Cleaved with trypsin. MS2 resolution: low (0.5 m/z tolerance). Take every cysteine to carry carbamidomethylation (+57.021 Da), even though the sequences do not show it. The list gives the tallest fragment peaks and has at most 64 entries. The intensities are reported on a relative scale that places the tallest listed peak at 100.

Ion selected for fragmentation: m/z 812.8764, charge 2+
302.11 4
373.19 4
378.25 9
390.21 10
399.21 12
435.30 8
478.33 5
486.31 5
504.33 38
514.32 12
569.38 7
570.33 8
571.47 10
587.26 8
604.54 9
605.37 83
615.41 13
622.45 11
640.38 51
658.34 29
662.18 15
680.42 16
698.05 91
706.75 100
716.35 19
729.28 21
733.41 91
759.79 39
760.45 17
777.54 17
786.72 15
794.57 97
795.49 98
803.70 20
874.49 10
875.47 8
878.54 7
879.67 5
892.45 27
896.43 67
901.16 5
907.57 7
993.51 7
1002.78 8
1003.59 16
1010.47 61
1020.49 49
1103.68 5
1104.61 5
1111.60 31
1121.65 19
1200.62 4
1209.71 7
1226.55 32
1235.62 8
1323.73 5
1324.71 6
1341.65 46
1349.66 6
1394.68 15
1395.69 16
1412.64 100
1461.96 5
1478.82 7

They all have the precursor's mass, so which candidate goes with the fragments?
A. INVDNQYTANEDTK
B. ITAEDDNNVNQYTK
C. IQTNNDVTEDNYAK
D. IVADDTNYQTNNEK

Choose D, IVADDTNYQTNNEK.

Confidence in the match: very strong
Fragment assignments: 373.19 is y3-NH3, 390.21 is y3, 399.21 is b4, 504.33 is y4, 514.32 is b5, 587.26 is a6 or y5-H2O, 605.37 is y5, 615.41 is b6, 706.75 is y12^2, 716.35 is y6-NH3, 729.28 is b7, 733.41 is y6, 803.70 is p-H2O^2, 874.49 is b8-H2O, 878.54 is y7-H2O, 879.67 is y7-H2O iso1, 892.45 is b8, 896.43 is y7, 993.51 is y8-NH3, 1010.47 is y8, 1020.49 is b9, 1103.68 is b10-H2O, 1104.61 is b10-NH3, 1111.60 is y9, 1121.65 is b10, 1226.55 is y10, 1235.62 is b11, 1323.73 is y11-H2O, 1324.71 is y11-NH3, 1341.65 is y11, 1349.66 is b12, 1394.68 is y12-H2O, 1395.69 is y12-NH3, 1412.64 is y12, 1478.82 is b13